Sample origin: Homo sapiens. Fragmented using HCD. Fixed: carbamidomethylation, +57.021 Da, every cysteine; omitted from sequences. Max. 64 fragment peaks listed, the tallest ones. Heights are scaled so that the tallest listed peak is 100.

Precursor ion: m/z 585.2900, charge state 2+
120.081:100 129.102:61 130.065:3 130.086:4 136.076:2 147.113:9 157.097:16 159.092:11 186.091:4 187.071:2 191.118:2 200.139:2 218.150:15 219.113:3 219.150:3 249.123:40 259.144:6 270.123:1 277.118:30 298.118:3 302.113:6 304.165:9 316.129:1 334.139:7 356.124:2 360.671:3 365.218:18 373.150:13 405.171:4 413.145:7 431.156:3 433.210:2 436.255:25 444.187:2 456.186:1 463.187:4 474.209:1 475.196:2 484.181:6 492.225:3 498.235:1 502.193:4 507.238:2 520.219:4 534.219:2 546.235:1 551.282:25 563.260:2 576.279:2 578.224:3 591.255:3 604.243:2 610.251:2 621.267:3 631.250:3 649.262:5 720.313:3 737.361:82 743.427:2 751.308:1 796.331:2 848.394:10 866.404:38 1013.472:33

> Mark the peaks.
147.113 y1 +K
218.150 y2 +A
365.218 y3 +F
436.255 y4 +A
551.282 y5 +D
737.361 y6 +W
866.404 y7 +E
1013.472 y8 +F
507.238 y8²⁺
157.097 b2 +GV
304.165 b3 +F
433.210 b4 +E
130.086 y1-NH3
200.139 y2-H2O
360.671 y6-NH3²⁺
848.394 y7-H2O
498.235 y8-H2O²⁺
129.102 a2
576.279 parent-H2O²⁺
187.071 internal DA
191.118 internal AF-CO
219.113 internal AF
249.123 internal FE-CO
277.118 internal FE
298.118 internal EW-H2O
302.113 internal WD
316.129 internal EW
334.139 internal DAF
373.150 internal WDA
413.145 internal EWD-H2O
431.156 internal EWD
502.193 internal EWDA
520.219 internal WDAF
578.224 internal FEWD
120.081 Imm-F
159.092 Imm-W

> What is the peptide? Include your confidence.
GVFEWDAFAK - 90%

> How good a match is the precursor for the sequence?
Against the calculated m/z of 585.2849, the error is +8.7 ppm.